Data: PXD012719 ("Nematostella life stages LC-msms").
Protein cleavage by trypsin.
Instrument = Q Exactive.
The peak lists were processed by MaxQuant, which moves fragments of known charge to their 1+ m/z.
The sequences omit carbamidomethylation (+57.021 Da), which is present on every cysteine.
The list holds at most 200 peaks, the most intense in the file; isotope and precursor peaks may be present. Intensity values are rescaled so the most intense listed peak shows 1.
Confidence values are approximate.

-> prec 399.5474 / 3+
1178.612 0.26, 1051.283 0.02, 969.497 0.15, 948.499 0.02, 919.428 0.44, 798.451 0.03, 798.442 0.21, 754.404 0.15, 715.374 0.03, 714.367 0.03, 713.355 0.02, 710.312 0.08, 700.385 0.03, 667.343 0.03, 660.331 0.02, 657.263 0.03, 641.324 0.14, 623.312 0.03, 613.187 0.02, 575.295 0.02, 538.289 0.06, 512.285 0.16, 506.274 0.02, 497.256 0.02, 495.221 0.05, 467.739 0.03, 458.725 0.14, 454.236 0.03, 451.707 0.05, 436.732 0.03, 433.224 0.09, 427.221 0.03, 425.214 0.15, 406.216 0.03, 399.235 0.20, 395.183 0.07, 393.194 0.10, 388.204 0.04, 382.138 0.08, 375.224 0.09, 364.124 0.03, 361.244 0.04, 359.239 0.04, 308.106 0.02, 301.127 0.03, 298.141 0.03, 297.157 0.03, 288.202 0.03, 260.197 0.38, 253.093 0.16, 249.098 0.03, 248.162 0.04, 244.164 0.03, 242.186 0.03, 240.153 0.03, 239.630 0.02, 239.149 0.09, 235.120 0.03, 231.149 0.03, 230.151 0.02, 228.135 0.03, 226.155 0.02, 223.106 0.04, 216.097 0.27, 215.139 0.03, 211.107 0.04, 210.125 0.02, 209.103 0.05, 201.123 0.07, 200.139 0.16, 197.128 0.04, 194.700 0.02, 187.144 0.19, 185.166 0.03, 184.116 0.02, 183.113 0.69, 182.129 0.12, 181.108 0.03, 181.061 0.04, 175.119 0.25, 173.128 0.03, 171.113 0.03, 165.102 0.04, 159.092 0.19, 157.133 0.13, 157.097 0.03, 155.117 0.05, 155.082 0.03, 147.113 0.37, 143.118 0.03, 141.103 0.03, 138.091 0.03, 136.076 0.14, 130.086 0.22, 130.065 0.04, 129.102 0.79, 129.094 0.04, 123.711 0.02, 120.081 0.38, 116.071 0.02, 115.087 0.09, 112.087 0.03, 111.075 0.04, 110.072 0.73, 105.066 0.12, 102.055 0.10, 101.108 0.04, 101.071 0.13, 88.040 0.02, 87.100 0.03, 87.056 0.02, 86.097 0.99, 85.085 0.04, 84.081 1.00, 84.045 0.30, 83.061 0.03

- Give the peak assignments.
  84.045 Imm-E-H2O; 84.081 Imm-K-NH3; 85.085 Imm-K-NH3 iso1; 86.097 Imm-L/I; 87.100 Imm-L/I iso1; 88.040 Imm-D; 101.071 a1; 101.108 Imm-K; 102.055 Imm-E; 110.072 Imm-H; 111.075 Imm-H iso1; 129.102 y1-H2O; 130.086 y1-NH3; 147.113 y1; 200.139 a2; 210.125 b2-H2O; 211.107 b2-NH3; 228.135 b2; 242.186 y2-H2O; 260.197 y2; 297.157 b3-H2O; 298.141 b3-NH3; 364.124 internal EHD-H2O; 375.224 y3; 382.138 internal EHD; 425.214 b4-H2O; 433.224 y7-NH3^2; 495.221 internal IEHD; 512.285 y4; 623.312 y5-H2O; 641.324 y5; 667.343 b6-H2O; 754.404 y6; 919.428 b8-H2O; 969.497 y8

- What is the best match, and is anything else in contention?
  1) QVSQIEHDLK | 0.99

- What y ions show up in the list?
  y1, y2, y3, y4, y5, y6 and y8.

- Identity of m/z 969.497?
  For m/z 969.497, the assignment is y8: the last 8 residues (SQIEHDLK), charge 1+.

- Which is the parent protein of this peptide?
  V-type proton ATPase subunit C (NEMVEDRAFT_v1g160000, A7RL79), residues 125 to 134.